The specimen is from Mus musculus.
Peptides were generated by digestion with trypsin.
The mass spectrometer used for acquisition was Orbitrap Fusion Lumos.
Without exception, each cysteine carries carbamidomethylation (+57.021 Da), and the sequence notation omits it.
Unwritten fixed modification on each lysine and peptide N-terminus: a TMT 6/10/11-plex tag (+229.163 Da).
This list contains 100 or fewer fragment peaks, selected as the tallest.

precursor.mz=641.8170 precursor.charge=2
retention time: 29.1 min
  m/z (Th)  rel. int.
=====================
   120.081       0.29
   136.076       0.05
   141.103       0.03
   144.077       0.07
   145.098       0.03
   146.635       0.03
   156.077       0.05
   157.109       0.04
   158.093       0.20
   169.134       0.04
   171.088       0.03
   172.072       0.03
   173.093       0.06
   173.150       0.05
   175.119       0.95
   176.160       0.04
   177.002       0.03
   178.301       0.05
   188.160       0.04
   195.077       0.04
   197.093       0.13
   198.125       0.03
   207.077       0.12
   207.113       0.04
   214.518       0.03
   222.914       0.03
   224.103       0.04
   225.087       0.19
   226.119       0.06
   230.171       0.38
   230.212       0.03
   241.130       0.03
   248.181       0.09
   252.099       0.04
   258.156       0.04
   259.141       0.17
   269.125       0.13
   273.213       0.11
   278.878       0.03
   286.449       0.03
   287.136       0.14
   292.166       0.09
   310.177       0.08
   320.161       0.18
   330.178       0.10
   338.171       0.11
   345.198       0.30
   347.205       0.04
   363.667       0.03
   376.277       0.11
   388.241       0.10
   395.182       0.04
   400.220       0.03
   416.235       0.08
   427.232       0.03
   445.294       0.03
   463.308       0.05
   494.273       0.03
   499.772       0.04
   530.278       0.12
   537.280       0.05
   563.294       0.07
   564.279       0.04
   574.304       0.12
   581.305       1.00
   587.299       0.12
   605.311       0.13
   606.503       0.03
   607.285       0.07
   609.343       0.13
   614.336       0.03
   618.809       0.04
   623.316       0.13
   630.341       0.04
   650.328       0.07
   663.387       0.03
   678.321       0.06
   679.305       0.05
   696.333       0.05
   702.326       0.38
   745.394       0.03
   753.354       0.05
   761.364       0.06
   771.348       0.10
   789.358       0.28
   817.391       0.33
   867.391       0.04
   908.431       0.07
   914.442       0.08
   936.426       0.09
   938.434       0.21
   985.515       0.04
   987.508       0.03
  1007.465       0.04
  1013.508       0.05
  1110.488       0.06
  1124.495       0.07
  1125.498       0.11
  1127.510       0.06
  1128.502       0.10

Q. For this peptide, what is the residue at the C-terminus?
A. R (arginine).

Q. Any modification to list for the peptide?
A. Yes, the peptide carries deamidation on N5.

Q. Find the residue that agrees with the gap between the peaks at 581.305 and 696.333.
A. The residue mass of asparagine (N) with deamidation is 115.027, which matches the gap of 115.028.

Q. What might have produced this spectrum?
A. DANGN[+0.9840]SFATR
Confidence in the match: confident, 99%
Could also be: none close

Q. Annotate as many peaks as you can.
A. 581.305 [y5]; 175.119 [y1]; 702.326 [b5]; 230.171 [tag ion]; 345.198 [b1]; 120.081 [imm F]; 789.358 [b6]; 938.434 [y9]; 158.093 [y1-NH3]; 320.161 [internal FAT]; 259.141 [y2-NH3]; 530.278 [b3]; 587.299 [b4]; 388.241 [a2]; 330.178 [y3-NH3]; 771.348 [b6-H2O]; 936.426 [b7]; 416.235 [b2]; 563.294 [y5-H2O]; 908.431 [a7]; 144.077 [internal NG-CO]; 173.093 [internal AT]; 761.364 [a6]; 678.321 [y6-H2O]; 679.305 [y6-NH3]; 753.354 [y7]; 696.333 [y6]; 867.391 [y8]; 157.109 [y1-H2O]; 1007.465 [b8]; 347.205 [y3]; 564.279 [y5-NH3]; 258.156 [y2-H2O]; 172.072 [internal NG]; 494.273 [y4]; 145.098 [internal AT-CO]